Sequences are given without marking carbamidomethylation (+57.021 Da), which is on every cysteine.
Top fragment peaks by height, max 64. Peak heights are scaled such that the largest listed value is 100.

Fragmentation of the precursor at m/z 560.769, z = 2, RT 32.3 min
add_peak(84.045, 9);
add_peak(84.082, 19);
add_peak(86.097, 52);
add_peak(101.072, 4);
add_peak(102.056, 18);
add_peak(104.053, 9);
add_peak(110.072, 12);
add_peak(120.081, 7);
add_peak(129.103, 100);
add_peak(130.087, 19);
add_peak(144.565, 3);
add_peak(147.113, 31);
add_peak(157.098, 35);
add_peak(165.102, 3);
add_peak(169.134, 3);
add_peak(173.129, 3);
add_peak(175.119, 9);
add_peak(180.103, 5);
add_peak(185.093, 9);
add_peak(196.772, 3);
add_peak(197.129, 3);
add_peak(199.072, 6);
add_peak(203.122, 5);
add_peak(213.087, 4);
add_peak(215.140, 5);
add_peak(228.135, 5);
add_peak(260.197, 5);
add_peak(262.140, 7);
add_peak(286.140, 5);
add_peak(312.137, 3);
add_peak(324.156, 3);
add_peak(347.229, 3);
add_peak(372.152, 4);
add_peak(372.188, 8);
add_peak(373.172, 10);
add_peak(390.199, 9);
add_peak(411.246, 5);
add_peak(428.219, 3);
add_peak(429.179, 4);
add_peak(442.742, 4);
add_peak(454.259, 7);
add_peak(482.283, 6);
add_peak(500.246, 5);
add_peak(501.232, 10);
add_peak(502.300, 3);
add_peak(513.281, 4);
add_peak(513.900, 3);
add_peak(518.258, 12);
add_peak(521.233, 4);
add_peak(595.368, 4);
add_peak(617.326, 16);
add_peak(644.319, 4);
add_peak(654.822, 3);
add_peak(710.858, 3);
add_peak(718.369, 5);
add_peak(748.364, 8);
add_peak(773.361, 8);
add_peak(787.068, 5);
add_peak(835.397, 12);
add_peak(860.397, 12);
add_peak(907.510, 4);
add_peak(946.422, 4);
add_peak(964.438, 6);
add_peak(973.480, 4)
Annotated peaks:
| m/z | ion |
|---|---|
| 147.11 | y1 |
| 262.14 | y2 |
| 390.20 | y3 |
| 518.26 | y4 |
| 617.33 | y5 |
| 748.36 | y6 |
| 835.40 | y7 |
| 964.44 | y8 |
| 157.10 | b2 |
| 286.14 | b3 |
| 373.17 | b4 |
| 130.09 | y1-NH3 |
| 372.19 | y3-H2O |
| 500.25 | y4-H2O |
| 501.23 | y4-NH3 |
| 129.10 | a2 |
| 228.14 | internal VQ |
| 372.15 | internal QQD |
| 84.05 | imm E-H2O |
| 84.08 | imm K-NH3 |
| 101.07 | imm Q |
| 102.06 | imm E |
| 104.05 | imm M |
Interpretation: GVESMVQQDK
P(correct): 99%
Other possibilities: none close
PTMs: none | Chemical formula: C45H77N13O18S | Explained intensity: 60% | Bonds covered: 8 of 9 | Protein's organism: Dicentrarchus labrax | Measured neutral mass: 1119.523 Da | Residues the ladder does not order: G1-V2

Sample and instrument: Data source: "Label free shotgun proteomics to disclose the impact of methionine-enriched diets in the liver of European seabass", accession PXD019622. The sample derives from Dicentrarchus labrax. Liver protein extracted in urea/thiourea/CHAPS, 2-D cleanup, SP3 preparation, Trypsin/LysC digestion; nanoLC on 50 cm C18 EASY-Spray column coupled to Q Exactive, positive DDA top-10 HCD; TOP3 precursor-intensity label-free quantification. Recorded for this sample: material: liver; time: 85 days of feeding. The protease used was trypsin. Instrument of acquisition: Q Exactive.